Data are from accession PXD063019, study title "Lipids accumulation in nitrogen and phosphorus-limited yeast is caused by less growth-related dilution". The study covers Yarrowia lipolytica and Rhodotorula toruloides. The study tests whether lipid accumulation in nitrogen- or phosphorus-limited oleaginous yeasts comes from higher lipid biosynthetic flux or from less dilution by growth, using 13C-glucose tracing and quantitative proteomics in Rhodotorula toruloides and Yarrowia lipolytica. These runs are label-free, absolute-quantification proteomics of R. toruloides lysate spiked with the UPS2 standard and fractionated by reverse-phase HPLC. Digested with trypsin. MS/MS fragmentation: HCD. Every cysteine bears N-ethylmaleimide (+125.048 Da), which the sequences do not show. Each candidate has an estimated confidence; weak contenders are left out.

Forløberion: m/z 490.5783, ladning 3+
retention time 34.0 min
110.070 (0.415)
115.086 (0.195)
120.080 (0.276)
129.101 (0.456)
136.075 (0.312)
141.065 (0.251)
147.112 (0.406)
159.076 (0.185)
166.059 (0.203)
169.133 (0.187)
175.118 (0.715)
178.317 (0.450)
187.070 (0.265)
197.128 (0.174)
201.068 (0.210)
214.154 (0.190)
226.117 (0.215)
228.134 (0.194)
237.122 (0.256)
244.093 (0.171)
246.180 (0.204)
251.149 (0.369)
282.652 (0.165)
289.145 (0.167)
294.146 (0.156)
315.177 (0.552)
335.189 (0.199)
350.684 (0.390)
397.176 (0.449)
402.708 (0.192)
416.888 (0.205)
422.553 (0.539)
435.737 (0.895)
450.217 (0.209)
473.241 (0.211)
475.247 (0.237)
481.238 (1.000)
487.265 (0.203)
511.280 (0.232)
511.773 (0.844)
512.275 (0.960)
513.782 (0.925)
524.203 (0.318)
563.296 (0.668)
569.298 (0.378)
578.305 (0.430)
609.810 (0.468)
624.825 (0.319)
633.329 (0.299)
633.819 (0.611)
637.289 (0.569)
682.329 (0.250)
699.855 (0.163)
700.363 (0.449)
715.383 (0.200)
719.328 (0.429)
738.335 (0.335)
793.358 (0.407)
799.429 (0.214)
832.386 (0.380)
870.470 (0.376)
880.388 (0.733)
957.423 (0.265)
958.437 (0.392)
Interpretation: ADQEGVAVHLDSTK
Estimated probability: 0.99
Lower-ranked matches: none
Modified residues: none; Monoisotopic mass: 1468.7158 Da; Bond coverage: 11 of 13; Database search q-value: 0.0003; Source protein: Acyl-CoA N-acyltransferase (FGENESH: predicted gene_3.32, A0A0K3CAZ7); Protein positions: 151-164; Taxon: Rhodotorula toruloides; Measured neutral mass: 1468.713 Da; Stretches of unproven order: G5-V6, S12-T13
Interpreted peaks: 110.070 -> H immonium, 129.101 -> y1-H2O+, 147.112 -> y1+, 159.076 -> a2+, 187.070 -> b2+, 228.134 -> GVA internal, 335.189 -> y3+, 350.684 -> y6++, 435.737 -> y8++, 450.217 -> y4+, 513.782 -> y10++, 563.296 -> y5+, 569.298 -> y11-H2O++, 578.305 -> y11++, 633.329 -> y12-H2O++, 633.819 -> y12-NH3++, 699.855 -> y13++, 700.363 -> y6+, 799.429 -> y7+, 870.470 -> y8+